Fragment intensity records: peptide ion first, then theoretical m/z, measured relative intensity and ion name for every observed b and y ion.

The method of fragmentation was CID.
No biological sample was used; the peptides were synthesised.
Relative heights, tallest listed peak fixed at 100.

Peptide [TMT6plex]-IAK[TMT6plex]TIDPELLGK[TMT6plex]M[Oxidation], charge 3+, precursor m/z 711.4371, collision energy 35
343.254 1 b1
386.278 1 b3^2
436.802 2 b4^2
493.344 5 b5^2
516.802 3 y7^2
550.858 100 b6^2
580.333 3 y3
663.905 3 b8^2
693.417 2 y4
720.447 4 b9^2
776.989 6 b10^2
805.500 1 b11^2
806.501 1 y5
895.529 1 y12^2
1032.596 31 y7
1100.708 2 b6
1147.623 1 y8

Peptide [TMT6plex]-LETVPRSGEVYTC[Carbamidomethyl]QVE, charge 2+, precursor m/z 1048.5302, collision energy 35
343.254 4 b1
472.297 11 b2
535.218 2 y4
573.345 11 b3
599.835 6 b9^2
649.369 2 b10^2
672.413 16 b4
730.901 5 b11^2
781.425 6 b12^2
799.329 1 y6
861.440 14 b13^2
898.398 1 y7
925.567 100 b6
975.004 74 b15^2
1012.599 2 b7
1027.440 2 y8
1198.663 9 b9
1297.731 9 b10
1327.595 2 y11
1424.647 29 y12
1460.795 7 b11
1523.716 5 y13
1561.842 4 b12
1624.764 8 y14
1753.806 7 y15
1849.932 1 b14

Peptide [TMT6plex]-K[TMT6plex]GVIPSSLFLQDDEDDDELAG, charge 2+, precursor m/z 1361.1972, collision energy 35
504.230 2 y5
587.428 18 b1
619.257 1 y6
644.450 14 b2
743.518 51 b3
750.981 11 b10^2
815.011 13 b11^2
856.602 100 b4
863.326 3 y8
872.524 21 b12^2
930.038 26 b13^2
953.655 2 b5
978.353 3 y9
994.559 9 b14^2
1040.687 9 b6
1052.072 23 b15^2
1093.380 3 y10
1109.586 49 b16^2
1127.719 10 b7
1167.099 80 b17^2
1221.439 3 y11
1231.621 82 b18^2
1240.803 25 b8
1288.163 70 b19^2
1323.681 47 b20^2
1334.523 2 y12
1387.871 27 b9
1481.591 2 y13
1500.955 27 b10
1629.014 16 b11
1744.041 13 b12
1859.068 6 b13
1865.792 20 y17
1978.876 3 y18
1988.110 2 b14